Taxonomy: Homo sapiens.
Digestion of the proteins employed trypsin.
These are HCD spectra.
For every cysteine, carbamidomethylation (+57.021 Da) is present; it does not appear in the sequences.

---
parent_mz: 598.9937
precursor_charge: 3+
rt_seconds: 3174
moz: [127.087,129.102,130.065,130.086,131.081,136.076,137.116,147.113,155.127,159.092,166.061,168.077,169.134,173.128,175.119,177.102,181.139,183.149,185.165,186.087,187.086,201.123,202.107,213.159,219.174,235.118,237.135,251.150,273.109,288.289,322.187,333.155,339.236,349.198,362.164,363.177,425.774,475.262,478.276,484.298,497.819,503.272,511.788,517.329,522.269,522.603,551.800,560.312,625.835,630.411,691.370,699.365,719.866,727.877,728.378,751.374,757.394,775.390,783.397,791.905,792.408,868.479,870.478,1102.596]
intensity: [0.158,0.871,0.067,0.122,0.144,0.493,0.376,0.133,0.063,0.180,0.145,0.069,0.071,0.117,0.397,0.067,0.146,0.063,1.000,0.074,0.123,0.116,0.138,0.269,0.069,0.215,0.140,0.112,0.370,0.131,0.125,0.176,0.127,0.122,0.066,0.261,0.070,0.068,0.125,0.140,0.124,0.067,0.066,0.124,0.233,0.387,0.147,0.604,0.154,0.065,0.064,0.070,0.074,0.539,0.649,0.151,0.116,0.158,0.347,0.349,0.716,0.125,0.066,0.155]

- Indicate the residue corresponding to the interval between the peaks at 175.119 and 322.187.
  The interval measures 147.068 and matches phenylalanine (F), residue mass 147.068.

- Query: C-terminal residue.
  It is arginine (R).

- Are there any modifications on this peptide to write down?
  No modifications to list.

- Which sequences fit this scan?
  * LVQGFMPHFFRLFR (confident)

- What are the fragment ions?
  175.119 (y1), 185.165 (a2), 213.159 (b2), 322.187 (y2), 333.155 (internal QGF), 503.272 (y7-NH3^2+), 511.788 (y7^2+), 551.800 (y8-NH3^2+), 560.312 (y8^2+), 625.835 (y9^2+), 699.365 (y10^2+), 727.877 (y11^2+), 728.378 (y11^2+ 13C), 783.397 (y12-NH3^2+), 791.905 (y12^2+), 868.479 (y6-NH3), 1102.596 (y8-NH3)